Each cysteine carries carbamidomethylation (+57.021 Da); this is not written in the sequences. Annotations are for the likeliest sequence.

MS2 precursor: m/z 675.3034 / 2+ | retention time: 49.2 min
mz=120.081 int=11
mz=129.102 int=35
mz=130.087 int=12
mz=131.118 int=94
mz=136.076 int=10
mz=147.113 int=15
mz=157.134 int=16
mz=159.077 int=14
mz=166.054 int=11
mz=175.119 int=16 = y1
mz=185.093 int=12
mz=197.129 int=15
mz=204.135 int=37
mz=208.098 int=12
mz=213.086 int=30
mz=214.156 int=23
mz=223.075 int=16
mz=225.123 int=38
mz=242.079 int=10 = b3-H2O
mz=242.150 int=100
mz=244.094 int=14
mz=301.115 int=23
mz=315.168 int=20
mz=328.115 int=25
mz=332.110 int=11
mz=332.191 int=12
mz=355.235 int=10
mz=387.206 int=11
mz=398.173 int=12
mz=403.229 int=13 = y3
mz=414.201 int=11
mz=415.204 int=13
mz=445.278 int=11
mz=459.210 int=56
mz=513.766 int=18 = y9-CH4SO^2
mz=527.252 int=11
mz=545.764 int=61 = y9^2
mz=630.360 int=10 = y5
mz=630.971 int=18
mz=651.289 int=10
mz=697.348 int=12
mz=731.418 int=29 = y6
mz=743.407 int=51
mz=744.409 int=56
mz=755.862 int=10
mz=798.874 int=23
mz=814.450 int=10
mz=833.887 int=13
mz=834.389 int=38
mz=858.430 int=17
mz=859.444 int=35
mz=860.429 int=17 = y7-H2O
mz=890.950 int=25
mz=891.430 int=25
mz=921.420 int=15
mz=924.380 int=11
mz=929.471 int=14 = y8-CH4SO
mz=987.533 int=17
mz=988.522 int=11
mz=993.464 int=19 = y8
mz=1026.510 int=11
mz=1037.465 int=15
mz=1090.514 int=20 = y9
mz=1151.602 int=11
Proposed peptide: GSDPDM(ox)TNLLDR (75%)

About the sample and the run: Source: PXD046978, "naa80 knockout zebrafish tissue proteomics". Organism: Danio rerio. Zebrafish carrying CRISPR knockout alleles of naa80, the actin N-terminal acetyltransferase, were used to test whether Naa80 acetylates actins in vivo. Skeletal muscle, heart and gut from wild-type, heterozygous and homozygous (two allele) adult fish were analysed by shotgun proteomics to read actin N-terminal acetylation status. Experimental condition: material: gut; genotype: wild type. Enzymatic digestion was performed using trypsin. Run on Orbitrap Exploris 480, fragmented with HCD.